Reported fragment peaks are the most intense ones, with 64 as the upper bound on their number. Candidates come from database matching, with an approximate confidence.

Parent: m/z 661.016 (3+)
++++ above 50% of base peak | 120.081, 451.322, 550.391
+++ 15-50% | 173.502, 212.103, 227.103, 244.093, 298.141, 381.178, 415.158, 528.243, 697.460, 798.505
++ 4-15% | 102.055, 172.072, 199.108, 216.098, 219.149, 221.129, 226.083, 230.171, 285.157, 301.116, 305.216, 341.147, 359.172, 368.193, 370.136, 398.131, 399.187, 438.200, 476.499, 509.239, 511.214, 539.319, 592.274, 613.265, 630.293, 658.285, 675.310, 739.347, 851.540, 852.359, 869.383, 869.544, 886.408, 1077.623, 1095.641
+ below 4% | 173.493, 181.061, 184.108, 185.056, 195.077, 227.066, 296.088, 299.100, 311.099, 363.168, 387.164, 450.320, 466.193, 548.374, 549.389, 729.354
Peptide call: NEGNIFPNPEATFVK(tmtpro)
Conf.: high
Molecular formula: C84[13C]7H138N20[15N]2O27
Theoretical neutral mass: 1980.0277 Da
Cleavages seen: 11 of 14
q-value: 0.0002
Precursor neutral mass: 1980.026 Da
Fragment matches: [(451.322, "y1"), (550.391, "y2"), (697.460, "y3"), (798.505, "y4"), (869.544, "y5"), (1095.641, "y7"), (244.093, "b2"), (301.116, "b3"), (415.158, "b4"), (528.243, "b5"), (675.310, "b6"), (886.408, "b8"), (851.540, "y5-H2O"), (1077.623, "y7-H2O"), (539.319, "y7-H2O^2+"), (226.083, "b2-H2O"), (227.066, "b2-NH3"), (398.131, "b4-NH3"), (511.214, "b5-NH3"), (658.285, "b6-NH3"), (869.383, "b8-NH3"), (216.098, "a2"), (387.164, "a4"), (172.072, "int(GN)"), (184.108, "int(PN-CO)"), (199.108, "int(PE-CO)"), (212.103, "int(PN)"), (227.103, "int(PE)"), (285.157, "int(GNI)"), (298.141, "int(PEA)"), (341.147, "int(NPE)"), (359.172, "int(FPN)"), (399.187, "int(PEAT)"), (438.200, "int(PNPE)"), (509.239, "int(PNPEA)"), (102.055, "imm(E)"), (120.081, "imm(F)"), (305.216, "cleaved tag")]

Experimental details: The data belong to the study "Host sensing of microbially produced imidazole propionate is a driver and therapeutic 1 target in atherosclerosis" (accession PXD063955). The sample was prepared from Mus musculus. Proteins were subjected to digestion with trypsin. Data were collected with HCD fragmentation on Orbitrap Fusion.